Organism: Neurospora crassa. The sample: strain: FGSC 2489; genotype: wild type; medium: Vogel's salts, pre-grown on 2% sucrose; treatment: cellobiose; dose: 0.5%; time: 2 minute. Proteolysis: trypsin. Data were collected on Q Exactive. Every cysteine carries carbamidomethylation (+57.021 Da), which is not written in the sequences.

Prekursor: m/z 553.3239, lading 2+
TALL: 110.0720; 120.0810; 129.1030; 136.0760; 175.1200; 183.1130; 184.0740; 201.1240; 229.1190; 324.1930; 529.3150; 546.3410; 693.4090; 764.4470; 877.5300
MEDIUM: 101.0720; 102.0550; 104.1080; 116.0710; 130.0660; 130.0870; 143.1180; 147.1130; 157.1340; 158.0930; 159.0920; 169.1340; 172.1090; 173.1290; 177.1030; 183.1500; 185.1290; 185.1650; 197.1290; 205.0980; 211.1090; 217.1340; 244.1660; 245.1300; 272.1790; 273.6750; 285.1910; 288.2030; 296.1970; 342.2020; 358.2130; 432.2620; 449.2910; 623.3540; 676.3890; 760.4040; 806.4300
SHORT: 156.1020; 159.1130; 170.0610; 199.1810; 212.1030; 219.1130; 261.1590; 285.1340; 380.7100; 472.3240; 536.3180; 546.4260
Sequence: not identified
Precursor neutral mass: 1104.633 Da